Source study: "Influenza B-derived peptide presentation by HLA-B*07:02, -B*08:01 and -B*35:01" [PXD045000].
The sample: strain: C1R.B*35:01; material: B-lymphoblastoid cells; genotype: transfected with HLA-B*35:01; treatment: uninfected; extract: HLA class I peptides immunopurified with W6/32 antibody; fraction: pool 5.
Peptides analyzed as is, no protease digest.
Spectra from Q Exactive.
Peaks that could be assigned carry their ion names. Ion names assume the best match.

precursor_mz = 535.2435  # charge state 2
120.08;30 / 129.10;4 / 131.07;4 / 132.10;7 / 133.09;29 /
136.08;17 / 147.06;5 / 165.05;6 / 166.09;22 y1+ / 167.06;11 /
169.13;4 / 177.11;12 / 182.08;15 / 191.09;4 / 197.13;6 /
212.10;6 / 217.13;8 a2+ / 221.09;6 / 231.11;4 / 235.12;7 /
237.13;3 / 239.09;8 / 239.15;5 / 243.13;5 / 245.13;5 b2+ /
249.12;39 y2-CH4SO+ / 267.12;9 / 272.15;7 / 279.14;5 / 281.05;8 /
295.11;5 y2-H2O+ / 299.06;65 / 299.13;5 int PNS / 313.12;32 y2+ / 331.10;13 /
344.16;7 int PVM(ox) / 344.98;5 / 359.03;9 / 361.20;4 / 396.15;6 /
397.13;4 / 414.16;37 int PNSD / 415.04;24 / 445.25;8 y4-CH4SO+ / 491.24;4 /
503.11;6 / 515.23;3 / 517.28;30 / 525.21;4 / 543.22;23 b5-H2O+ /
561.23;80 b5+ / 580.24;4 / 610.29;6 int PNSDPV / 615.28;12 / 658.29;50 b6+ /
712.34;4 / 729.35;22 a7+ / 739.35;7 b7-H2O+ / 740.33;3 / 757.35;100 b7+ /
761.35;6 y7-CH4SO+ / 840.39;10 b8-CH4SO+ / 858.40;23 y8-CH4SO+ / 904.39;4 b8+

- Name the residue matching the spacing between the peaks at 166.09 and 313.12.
  A residue mass of 147.04, that of methionine (M) with oxidation, matches the observed gap of 147.03.

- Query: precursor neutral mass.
  Subtract 1.00728 from the m/z and multiply the result by 2: 1068.472 Da.

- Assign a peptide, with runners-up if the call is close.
  1. FPNSDPVM(ox)F (98%)